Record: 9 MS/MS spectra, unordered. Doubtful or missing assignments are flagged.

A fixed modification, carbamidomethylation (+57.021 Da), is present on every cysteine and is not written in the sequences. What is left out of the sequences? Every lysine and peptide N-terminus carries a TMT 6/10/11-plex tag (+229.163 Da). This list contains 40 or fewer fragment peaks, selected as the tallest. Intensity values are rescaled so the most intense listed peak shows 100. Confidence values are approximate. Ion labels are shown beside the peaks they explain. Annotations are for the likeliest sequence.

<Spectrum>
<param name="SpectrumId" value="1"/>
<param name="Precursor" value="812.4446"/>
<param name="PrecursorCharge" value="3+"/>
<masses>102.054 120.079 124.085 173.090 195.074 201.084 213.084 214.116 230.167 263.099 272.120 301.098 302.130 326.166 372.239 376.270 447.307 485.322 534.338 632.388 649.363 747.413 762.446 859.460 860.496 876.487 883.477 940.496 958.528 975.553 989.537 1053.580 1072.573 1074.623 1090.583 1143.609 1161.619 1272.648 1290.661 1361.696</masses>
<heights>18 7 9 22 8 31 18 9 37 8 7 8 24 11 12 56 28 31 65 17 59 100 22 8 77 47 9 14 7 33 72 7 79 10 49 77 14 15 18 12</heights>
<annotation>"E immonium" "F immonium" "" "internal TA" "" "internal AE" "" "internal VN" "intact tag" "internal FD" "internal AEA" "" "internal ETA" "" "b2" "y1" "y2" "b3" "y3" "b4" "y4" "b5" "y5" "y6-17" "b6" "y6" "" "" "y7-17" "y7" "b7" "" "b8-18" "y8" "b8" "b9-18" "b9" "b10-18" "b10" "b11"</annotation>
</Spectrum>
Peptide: AAIFDLETAEAVVNLDSAK
Chance of being right: 90%
Competing matches: none

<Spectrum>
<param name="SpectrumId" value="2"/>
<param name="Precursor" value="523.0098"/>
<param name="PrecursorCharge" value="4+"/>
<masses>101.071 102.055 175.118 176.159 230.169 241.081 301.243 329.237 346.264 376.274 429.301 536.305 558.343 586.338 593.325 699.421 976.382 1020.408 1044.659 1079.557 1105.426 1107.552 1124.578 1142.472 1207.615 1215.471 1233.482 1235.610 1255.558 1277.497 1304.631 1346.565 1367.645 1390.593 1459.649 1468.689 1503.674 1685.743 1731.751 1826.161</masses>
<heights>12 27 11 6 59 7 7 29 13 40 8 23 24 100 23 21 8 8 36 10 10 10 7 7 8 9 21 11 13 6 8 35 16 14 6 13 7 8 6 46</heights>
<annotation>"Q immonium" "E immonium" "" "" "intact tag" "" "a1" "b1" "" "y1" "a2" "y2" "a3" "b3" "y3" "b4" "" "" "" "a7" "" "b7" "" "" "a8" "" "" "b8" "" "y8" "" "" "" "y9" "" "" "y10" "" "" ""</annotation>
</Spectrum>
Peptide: VQEILQEQCTGCK with a calcium ion in place of two protons (+37.947 Da) (unlocalised)
Chance of being right: 90%
Competing matches: none

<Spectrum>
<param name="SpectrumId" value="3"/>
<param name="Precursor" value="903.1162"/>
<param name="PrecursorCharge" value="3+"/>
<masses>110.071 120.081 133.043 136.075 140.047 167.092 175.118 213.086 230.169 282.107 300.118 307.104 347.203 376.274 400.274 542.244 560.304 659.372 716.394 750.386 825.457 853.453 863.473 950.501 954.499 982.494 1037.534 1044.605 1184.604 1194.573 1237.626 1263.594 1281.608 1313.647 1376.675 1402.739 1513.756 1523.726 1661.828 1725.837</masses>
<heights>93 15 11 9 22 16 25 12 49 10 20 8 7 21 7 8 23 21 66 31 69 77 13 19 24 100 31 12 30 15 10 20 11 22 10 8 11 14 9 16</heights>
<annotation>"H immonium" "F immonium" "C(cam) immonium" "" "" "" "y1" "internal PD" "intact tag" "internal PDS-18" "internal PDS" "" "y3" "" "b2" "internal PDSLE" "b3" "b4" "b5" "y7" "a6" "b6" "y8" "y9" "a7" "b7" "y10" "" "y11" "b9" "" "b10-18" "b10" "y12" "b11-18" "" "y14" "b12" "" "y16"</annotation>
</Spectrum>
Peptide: GLCVGHEPDSLEFSSLGGW(kyn)VATR
Chance of being right: 85%
Competing matches: another sequence or form (prob. 15%)

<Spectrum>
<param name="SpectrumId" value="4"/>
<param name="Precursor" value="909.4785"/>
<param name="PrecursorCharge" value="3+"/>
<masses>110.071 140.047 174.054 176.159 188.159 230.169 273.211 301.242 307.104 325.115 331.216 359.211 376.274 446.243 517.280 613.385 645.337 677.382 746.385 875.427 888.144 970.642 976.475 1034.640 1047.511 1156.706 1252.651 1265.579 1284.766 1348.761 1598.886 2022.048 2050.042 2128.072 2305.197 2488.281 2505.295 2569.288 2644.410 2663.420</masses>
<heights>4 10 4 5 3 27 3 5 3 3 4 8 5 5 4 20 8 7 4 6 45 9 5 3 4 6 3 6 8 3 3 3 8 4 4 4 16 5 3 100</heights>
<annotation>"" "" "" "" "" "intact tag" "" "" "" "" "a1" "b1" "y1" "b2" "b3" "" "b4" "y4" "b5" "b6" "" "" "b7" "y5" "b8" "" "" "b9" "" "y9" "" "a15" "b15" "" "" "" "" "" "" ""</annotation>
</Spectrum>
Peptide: ESAQTETAW(diox)IGAGEKP(ox)GMK
Chance of being right: 75%
Competing matches: ESAQTETAW(diox)IGAGEKPGM(ox)K (prob. 15%)
The fragments leave the site open.

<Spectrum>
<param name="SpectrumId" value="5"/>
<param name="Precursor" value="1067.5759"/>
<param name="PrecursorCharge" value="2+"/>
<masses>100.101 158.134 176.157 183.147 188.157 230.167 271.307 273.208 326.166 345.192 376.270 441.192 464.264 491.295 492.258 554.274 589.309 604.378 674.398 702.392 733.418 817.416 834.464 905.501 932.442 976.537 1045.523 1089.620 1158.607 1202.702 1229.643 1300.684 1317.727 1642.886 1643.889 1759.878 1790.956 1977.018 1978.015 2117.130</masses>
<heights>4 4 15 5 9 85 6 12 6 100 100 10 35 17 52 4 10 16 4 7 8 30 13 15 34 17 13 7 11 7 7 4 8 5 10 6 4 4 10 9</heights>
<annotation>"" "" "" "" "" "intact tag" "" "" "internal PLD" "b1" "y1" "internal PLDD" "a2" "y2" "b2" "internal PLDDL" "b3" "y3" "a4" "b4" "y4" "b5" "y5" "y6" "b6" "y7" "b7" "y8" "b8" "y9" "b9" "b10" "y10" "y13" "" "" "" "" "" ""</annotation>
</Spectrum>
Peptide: DFPLDDLLAATELDK
Chance of being right: 90%
Competing matches: none

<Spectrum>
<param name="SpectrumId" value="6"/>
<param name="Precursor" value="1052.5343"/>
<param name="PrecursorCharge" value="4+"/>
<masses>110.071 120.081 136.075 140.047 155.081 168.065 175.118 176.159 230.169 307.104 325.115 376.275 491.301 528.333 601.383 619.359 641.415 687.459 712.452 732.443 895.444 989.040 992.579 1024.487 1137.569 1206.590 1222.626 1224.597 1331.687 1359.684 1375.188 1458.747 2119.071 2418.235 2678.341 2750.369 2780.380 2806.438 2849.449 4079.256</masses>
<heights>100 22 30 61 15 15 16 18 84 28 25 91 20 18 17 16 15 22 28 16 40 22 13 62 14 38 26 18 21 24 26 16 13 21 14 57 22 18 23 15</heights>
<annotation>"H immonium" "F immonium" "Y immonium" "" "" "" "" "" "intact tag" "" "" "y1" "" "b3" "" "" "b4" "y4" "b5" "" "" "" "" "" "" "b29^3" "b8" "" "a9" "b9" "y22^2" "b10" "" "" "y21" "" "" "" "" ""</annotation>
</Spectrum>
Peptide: QAVLAYEW(diox)HVANFEEEEEQIRPEFAATAPTLK
Chance of being right: 40%
Competing matches: another sequence or form (prob. 60%)

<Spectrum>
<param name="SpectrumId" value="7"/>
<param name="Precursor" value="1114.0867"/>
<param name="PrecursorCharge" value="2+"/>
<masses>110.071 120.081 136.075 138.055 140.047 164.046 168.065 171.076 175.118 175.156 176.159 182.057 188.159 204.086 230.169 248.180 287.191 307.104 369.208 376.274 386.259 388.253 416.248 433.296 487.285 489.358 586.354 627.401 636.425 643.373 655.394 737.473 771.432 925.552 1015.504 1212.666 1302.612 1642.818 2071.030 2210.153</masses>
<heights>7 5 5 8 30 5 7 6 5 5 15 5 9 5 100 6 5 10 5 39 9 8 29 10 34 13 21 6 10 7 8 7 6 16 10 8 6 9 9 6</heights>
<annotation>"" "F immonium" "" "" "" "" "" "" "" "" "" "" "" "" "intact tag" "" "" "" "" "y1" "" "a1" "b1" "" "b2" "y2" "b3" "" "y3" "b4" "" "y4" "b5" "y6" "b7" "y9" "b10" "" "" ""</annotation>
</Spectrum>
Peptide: WAVGQEDATDSTTFLK
Chance of being right: 99%
Competing matches: none
Cleavage: one end was not made by the enzyme

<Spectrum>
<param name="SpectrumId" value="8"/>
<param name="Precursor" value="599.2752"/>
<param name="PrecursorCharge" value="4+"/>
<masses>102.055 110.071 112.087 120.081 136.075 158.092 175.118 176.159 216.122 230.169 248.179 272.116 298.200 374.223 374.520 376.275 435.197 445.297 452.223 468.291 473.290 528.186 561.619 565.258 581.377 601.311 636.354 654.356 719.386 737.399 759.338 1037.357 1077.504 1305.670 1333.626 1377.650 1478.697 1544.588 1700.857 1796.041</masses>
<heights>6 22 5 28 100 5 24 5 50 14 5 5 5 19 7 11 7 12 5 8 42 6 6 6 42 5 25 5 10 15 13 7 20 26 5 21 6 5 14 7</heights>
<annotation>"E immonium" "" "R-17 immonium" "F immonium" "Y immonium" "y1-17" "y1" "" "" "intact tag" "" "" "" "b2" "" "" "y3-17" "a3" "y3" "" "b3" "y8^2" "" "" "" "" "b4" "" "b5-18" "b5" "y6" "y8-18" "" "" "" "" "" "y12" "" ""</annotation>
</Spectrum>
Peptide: SGVYTINFLDEEGYSNYR, carrying a calcium ion in place of two protons (+37.947 Da) at an undetermined site
Chance of being right: 90%
Competing matches: none

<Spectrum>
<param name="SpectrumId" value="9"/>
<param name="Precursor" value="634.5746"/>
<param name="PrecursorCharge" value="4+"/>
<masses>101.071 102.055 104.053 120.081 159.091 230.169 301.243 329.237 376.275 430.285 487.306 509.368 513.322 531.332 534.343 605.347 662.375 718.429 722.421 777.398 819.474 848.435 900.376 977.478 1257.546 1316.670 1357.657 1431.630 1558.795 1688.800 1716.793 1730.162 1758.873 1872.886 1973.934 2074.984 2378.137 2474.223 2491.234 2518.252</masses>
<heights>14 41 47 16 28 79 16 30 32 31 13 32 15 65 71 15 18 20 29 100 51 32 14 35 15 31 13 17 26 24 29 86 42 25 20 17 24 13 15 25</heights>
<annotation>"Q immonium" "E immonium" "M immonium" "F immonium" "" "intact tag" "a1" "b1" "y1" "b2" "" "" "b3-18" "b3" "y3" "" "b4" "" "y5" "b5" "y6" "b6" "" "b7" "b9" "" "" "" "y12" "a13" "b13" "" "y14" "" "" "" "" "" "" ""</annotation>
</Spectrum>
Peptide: VTTMDAELEFAIQPSTTGK with a calcium ion in place of two protons (+37.947 Da) (unlocalised)
Chance of being right: 90%
Competing matches: none

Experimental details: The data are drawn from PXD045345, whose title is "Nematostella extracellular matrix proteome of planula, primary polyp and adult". Origin (species): Nematostella vectensis. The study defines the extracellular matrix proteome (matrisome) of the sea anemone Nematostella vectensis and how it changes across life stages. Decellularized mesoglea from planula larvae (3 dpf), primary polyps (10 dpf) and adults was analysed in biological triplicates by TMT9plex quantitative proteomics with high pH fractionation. Proteins were cut into peptides with trypsin. Instrument | Q Exactive.